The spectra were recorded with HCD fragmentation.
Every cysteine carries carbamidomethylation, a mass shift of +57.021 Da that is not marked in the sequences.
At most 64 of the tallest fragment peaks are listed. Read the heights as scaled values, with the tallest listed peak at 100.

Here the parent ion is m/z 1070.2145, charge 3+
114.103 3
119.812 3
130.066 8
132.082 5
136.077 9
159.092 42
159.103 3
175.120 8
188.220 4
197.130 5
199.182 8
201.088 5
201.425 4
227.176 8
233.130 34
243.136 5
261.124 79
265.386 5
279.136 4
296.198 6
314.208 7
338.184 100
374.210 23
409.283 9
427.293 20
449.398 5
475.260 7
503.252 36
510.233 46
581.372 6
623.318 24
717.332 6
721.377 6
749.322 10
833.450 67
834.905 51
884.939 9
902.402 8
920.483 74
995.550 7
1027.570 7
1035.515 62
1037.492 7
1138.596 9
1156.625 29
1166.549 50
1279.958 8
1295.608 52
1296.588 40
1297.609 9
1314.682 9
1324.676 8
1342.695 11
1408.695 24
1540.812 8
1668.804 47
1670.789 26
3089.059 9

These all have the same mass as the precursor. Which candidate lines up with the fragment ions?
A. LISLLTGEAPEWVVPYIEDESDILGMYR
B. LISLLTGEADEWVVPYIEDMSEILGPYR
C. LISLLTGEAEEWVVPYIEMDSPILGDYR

C
Matched b and y ions by option: 5 for A, 5 for B and 19 for C.

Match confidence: 99%
Assignments: 136.077 (Y immonium); 159.092 (W immonium); 175.120 (y1); 197.130 (int. VP); 199.182 (a2); 201.088 (int. EA); 227.176 (b2); 233.130 (int. PY-CO); 243.136 (int. IE); 261.124 (int. PY); 296.198 (b3-H2O); 314.208 (b3); 338.184 (y2); 374.210 (int. PYI); 409.283 (b4-H2O); 427.293 (b4); 503.252 (int. PYIE); 510.233 (y4); 623.318 (y5); 749.322 (int. PYIEMD); 833.450 (y7); 834.905 (y14 2+); 920.483 (y8); 1027.570 (b10); 1035.515 (y9); 1138.596 (b11-H2O); 1156.625 (b11); 1166.549 (y10); 1295.608 (y11); 1324.676 (b12-H2O); 1342.695 (b12); 1408.695 (y12); 1540.812 (b14); 1668.804 (y14)